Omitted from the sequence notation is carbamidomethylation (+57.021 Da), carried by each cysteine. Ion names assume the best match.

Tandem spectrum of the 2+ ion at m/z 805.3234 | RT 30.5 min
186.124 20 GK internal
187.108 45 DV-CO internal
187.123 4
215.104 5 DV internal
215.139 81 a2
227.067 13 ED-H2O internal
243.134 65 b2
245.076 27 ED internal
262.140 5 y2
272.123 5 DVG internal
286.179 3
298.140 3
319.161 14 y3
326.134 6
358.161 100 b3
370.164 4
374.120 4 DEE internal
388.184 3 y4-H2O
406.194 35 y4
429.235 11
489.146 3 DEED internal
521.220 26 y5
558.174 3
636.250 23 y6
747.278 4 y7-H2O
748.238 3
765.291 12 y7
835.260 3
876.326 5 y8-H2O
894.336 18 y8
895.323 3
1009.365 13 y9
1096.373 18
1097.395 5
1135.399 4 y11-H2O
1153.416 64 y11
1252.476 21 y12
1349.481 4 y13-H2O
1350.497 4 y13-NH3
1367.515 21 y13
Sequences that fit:
1) IEDVGSDEEDDSGKD (99%)
Mods: none | Monoisotopic mass: 1608.6275 Da | Bonds covered: 11 of 14 | Precursor neutral mass: 1608.632 Da

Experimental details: Biological source: Equus caballus. The digest was prepared with trypsin. Fragmentation method: HCD.